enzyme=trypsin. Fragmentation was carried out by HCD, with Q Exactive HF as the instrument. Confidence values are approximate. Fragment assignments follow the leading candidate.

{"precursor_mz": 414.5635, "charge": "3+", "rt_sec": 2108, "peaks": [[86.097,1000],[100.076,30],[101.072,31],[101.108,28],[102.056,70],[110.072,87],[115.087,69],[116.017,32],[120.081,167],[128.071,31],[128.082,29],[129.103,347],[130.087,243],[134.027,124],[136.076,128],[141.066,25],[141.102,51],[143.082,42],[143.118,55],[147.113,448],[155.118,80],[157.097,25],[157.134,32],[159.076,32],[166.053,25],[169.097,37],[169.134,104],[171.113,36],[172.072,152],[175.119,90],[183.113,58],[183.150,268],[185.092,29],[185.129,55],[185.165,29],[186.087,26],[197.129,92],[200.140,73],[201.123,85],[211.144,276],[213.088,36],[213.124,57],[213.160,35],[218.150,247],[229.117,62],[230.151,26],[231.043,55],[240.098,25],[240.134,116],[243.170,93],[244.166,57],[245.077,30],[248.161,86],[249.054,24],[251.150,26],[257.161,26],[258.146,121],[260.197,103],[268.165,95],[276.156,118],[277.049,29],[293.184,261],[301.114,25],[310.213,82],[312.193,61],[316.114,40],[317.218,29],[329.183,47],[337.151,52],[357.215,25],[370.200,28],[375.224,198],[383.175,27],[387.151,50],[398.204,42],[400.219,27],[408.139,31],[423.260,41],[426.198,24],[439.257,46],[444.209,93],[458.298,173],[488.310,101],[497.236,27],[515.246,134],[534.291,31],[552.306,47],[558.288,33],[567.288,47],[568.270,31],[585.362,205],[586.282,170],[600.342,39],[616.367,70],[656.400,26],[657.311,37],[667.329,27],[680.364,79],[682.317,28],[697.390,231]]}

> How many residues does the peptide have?
Peptide length = 12 residues.

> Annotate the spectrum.
m/z 147.113: y1 +K
m/z 276.156: y2 +E
m/z 375.224: y3 +V
m/z 488.310: y4 +I
m/z 585.362: y5 +P
m/z 293.184: y5++
m/z 656.400: y6 +A
m/z 200.140: b2 +KA
m/z 329.183: b3 +E
m/z 444.209: b4 +D
m/z 515.246: b5 +A
m/z 586.282: b6 +A
m/z 129.103: y1-H2O
m/z 130.087: y1-NH3
m/z 258.146: y2-H2O
m/z 357.215: y3-H2O
m/z 183.113: b2-NH3
m/z 426.198: b4-H2O
m/z 497.236: b5-H2O
m/z 568.270: b6-H2O
m/z 101.108: a1
m/z 558.288: a6
m/z 240.134: internal AAP
m/z 310.213: internal PIV
m/z 316.114: internal AED
m/z 387.151: internal AEDA
m/z 439.257: internal PIVE
m/z 86.097: imm. L/I
m/z 102.056: imm. E

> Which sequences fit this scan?
KAEDAAAPIVEK [99%]